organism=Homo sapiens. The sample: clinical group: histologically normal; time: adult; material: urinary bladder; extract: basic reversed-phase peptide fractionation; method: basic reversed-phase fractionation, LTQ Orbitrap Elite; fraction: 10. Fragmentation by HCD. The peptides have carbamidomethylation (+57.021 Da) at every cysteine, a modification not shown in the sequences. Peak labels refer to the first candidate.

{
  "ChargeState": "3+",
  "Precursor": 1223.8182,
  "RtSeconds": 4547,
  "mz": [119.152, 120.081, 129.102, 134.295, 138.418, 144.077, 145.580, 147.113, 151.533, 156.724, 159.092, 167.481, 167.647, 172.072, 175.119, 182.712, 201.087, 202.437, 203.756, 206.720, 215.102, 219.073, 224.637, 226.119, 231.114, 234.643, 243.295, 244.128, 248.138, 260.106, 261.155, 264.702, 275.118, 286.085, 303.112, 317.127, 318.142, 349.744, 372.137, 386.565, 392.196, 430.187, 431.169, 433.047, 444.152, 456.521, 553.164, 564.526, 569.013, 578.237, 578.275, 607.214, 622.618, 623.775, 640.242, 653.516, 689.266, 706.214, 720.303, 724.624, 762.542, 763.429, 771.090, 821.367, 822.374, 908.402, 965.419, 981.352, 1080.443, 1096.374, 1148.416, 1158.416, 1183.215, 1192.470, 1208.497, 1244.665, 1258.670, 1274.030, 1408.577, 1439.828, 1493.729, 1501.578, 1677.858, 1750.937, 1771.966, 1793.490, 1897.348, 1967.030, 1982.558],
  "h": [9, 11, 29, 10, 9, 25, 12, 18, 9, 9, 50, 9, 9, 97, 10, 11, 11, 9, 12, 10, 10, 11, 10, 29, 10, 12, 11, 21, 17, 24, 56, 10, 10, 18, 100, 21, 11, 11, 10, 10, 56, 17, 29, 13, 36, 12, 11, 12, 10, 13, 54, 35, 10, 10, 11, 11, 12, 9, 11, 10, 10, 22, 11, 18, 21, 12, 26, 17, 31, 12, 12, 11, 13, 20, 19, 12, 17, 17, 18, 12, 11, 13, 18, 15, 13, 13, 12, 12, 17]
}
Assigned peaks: 147.113 y1 +K; 261.155 y2 +N; 392.196 y3 +M; 578.275 y4 +W; 821.367 y6 +GW; 908.402 y7 +S; 965.419 y8 +G; 1080.443 y9 +D; 1208.497 y10 +Q; 1408.577 y12 +AE; 172.072 b2 +NG; 303.112 b3 +M; 431.169 b4 +Q; 578.237 b5 +F; 129.102 y1-H2O; 244.128 y2-NH3; 286.085 b3-NH3; 1158.416 b20-NH3++; 144.077 a2; 275.118 a3; 201.087 int AE; 260.106 int MQ; 317.127 int GMQ; 430.187 int GWW; 120.081 Imm-F; 159.092 Imm-W
Candidate sequences:
  NGMQFSTWDNDNDKFEGN(+0.98)CAEQDGSGWWMNK [unlikely]
  NGMQFSTWDNDN(+0.98)DKFEGNCAEQDGSGWWMNK [unlikely]
  NGMQFSTWDN(+0.98)DNDKFEGNCAEQDGSGWWMNK [unlikely]
Protein: Fibrinogen gamma chain (FGG, P02679); Neutral mass: 3668.433 Da